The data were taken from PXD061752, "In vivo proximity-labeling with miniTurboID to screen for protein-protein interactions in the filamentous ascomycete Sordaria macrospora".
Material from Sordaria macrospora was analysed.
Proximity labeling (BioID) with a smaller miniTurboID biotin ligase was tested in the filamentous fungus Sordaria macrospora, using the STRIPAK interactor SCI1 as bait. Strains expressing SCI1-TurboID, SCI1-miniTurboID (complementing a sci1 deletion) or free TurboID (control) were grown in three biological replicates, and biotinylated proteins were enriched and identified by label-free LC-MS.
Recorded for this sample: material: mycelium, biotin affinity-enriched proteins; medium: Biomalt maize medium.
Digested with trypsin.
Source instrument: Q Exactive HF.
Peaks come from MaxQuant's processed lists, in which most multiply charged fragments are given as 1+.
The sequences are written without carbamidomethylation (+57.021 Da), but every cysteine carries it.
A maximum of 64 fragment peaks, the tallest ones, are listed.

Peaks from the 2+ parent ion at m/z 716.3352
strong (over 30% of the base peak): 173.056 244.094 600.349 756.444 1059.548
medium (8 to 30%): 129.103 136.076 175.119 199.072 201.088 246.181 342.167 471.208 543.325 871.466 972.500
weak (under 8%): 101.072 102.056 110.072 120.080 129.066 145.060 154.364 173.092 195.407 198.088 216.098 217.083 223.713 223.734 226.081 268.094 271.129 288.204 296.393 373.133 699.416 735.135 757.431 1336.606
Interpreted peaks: 175.119 -> y1 +R; 288.204 -> y2 +L; 543.325 -> y5 +PGT; 600.349 -> y6 +G; 699.416 -> y7 +V; 756.444 -> y8 +G; 871.466 -> y9 +D; 1059.548 -> y11 +ST; 173.056 -> b2 +DG; 244.094 -> b3 +A; 373.133 -> b4 +E; 226.081 -> b3-H2O; 145.060 -> a2; 216.098 -> a3; 101.072 -> int. GA-CO; 129.066 -> int. GA; 173.092 -> int. AE-CO; 199.072 -> int. ES-H2O; 201.088 -> int. AE; 217.083 -> int. ES; 102.056 -> E immonium
Assignment: DGAESTDGVGPGTLR
Certainty: 0.90
Modifications: none | Elemental formula: C57H94N18O25 | Monoisotopic mass: 1430.6638 Da | Intensity explained: 74% | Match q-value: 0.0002 | Taxon: Sordaria macrospora | Precursor neutral mass: 1430.656 Da | Residues the ladder does not order: D1-G2, S5-T6, P11-T13